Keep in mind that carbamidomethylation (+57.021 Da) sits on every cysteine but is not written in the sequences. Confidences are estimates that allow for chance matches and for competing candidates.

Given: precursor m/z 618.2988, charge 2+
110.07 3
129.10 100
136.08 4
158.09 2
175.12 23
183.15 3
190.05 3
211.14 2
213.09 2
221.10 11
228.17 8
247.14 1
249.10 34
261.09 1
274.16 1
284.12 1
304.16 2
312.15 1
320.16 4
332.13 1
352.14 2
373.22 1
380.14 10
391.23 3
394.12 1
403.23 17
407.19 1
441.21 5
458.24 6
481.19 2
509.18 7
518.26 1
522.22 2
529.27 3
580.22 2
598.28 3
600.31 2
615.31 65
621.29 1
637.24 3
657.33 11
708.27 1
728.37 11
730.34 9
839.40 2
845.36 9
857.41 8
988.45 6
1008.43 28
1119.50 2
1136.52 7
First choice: VKYDDPDVER
Match probability: 99%
Close rivals: -
Neutral mass: 1234.583 Da
Ions assigned:
mz,ion
136.08,immonium Y
158.09,y1-NH3
175.12,y1
211.14,b2-NH3
213.09,internal-DP
228.17,b2
304.16,y2
312.15,internal-PDV
373.22,b3-H2O
391.23,b3
394.12,internal-YDD
403.23,y3
407.19,internal-KYD
518.26,y4
522.22,internal-KYDD
598.28,y5-NH3
615.31,y5
621.29,b5
730.34,y6
845.36,y7
1008.43,y8
1119.50,y9-NH3
1136.52,y9

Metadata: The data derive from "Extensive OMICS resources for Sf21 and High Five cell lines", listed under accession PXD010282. The study covers Spodoptera frugiperda and Trichoplusia ni. Conditions of this sample: strain: Sf21; material: cells; extract: tryptic peptides, high pH reversed-phase prefractionated; method: MaxQuant Andromeda peak list, HCD FTMS. Proteins were proteolysed with trypsin. Fragment peaks have been charge-reduced to 1+ wherever their charge could be determined.